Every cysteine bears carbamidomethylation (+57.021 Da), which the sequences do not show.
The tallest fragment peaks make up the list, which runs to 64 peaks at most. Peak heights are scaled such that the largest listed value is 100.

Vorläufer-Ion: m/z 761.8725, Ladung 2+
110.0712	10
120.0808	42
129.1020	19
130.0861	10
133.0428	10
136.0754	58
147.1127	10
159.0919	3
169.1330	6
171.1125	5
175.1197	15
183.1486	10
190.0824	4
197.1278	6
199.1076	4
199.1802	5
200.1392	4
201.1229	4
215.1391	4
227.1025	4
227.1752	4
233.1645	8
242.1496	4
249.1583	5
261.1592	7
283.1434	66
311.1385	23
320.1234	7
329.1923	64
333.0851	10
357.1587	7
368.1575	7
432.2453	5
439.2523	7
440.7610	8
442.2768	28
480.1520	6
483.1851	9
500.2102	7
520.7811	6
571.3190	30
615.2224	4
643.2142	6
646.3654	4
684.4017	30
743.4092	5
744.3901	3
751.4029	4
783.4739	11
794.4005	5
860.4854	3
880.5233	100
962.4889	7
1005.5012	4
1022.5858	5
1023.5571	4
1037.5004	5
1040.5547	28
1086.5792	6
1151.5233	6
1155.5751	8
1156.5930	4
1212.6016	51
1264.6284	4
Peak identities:
175.1197  y1 +R
329.1923  y3 +PG
442.2768  y4 +I
571.3190  y5 +E
684.4017  y6 +I
783.4739  y7 +V
880.5233  y8 +P
440.7610  y8++
1040.5547  y9 +C
520.7811  y9++
1155.5751  y10 +D
1212.6016  y11 +G
311.1385  b2 +YF
368.1575  b3 +G
483.1851  b4 +D
643.2142  b5 +C
283.1434  a2
615.2224  a5
169.1330  int(PV-CO)
197.1278  int(PV)
320.1234  int(FGD)
333.0851  int(GDC)
357.1587  int(CPV)
439.2523  int(PVIE)
480.1520  int(FGDC)
120.0808  imm F
133.0428  imm C(cam)
136.0754  imm Y
Putative IDs:
- YFGDCPVIEIPGR: 99%
Modifications: only the fixed ones | Elemental formula: C69H103N17O20S | Matched intensity: 76% | Cleavages seen: 10 of 12 | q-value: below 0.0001 | Observed mass: 1521.730 Da

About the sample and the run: The biological material was derived from Nasonia vitripennis. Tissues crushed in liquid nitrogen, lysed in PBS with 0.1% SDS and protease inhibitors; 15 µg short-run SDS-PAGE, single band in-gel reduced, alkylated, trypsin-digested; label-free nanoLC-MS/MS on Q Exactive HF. Peptides were generated by digestion with trypsin. Spectrometer: Q Exactive HF.